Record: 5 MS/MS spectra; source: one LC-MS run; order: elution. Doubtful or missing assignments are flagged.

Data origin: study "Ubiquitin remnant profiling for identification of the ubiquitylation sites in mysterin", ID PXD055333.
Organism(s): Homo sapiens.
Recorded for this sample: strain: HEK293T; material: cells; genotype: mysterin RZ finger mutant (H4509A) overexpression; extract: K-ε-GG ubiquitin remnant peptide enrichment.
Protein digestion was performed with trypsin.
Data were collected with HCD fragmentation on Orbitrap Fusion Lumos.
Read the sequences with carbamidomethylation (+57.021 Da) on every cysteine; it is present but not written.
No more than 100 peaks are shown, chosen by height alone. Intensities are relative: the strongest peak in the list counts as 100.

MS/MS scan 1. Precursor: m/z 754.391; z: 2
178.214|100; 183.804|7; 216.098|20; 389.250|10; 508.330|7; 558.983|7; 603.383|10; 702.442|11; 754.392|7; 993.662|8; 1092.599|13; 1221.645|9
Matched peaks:
389.25	y2
603.38	y4
702.44	y5
1092.60	y8
1221.65	y9
216.10	b2
754.39	p^2
Suggested sequence: TNAENEFVTIK[GG]K (confidence 95%)
Cleavages seen: 6 of 11

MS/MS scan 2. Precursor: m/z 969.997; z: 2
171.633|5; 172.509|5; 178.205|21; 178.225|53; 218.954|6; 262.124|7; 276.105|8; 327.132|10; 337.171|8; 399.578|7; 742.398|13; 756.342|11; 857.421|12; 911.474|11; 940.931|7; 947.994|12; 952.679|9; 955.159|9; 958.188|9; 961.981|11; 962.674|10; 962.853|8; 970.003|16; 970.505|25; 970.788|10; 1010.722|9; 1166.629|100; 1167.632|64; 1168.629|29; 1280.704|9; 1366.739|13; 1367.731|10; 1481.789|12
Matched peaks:
742.40	y5
857.42	y6
1166.63	y9
1366.74	y11
1481.79	y12
327.13	b3-H2O
756.34	b7-NH3
970.00	p^2
970.51	p^2+i
1167.63	y9+i
1168.63	y9+2i
1367.73	y11+i
Suggested sequence: ETNLDSLPLVDTHSK[GG]R (confidence 90%)
Cleavages seen: 5 of 15

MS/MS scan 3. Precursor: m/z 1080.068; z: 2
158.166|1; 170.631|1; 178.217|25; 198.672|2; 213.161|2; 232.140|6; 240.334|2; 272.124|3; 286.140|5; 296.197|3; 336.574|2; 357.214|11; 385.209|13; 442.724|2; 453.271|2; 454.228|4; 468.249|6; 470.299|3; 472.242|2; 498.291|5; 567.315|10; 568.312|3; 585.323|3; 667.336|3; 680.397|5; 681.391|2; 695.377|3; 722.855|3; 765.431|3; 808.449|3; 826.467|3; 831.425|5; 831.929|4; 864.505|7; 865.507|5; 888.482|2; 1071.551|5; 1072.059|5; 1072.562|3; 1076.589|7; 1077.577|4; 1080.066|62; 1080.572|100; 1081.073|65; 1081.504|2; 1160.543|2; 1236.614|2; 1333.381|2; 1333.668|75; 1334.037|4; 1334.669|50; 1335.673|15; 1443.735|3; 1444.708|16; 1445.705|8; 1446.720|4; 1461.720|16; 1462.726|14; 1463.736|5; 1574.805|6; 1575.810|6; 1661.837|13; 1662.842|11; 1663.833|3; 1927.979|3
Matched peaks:
765.43	y5
864.51	y6
1076.59	y8
1236.61	y9
1333.67	y10
667.34	y10^2
1461.72	y11
1574.81	y12
1661.84	y13
831.43	y13^2
286.14	b3
385.21	b4
498.29	b5
585.32	b6
826.47	b8
1444.71	y11-NH3
722.86	y11-NH3^2
567.32	b6-H2O
680.40	b7-H2O
808.45	b8-H2O
357.21	a4
470.30	a5
1071.55	p-NH3^2
1080.07	p^2
213.16	VI internal
272.12	GDV internal
831.93	y13^2+i
865.51	y6+i
1072.06	p-NH3^2+i
1072.56	p-NH3^2+2i
1080.57	p^2+i
1081.07	p^2+2i
1334.67	y10+i
1335.67	y10+2i
1445.71	y11-NH3+i
1446.72	y11-NH3+2i
1462.73	y11+i
1463.74	y11+2i
1575.81	y12+i
1662.84	y13+i
1663.83	y13+2i
Suggested sequence: LGDVISIQPCPDVKYGK[GG]R (confidence 60%); alternatively LGDVISIQPCPDVK[GG]YGKR (confidence 35%)
Too few site-determining ions to place the modification firmly.

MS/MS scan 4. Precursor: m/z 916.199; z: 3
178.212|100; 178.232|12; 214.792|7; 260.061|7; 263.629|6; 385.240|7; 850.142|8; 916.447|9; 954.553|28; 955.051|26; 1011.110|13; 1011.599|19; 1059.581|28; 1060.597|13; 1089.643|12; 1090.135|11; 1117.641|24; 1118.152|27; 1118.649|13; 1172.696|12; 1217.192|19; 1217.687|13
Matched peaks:
1059.58	y8
954.55	y16^2
1011.11	y17^2
1117.64	y20^2
1217.19	y22^2
385.24	b4
955.05	y16^2+i
1118.15	y20^2+i
1118.65	y20^2+2i
1217.69	y22^2+i
Suggested sequence: VTIAQGGVLPNIQAVLLPKK[GG]TESQK (confidence 45%); alternatively VTIAQGGVLPNIQAVLLPK[GG]KTESQK (confidence 40%); alternatively other (confidence 15%)
Too few site-determining ions to place the modification firmly.

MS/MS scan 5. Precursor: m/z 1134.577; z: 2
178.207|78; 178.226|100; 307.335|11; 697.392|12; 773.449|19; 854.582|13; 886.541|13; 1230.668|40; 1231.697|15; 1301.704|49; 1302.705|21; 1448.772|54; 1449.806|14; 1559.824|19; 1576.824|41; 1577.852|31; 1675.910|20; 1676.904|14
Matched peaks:
773.45	y6
886.54	y7
1230.67	y10
1301.70	y11
1448.77	y12
1576.82	y13
1675.91	y14
1302.71	y11+i
1676.90	y14+i
Suggested sequence: STGEAFVQFASQEIAEK[GG]ALK (confidence 75%); alternatively STGEAFVQFASQEIAEKALK[GG] (confidence 15%)
Too few site-determining ions to place the modification firmly.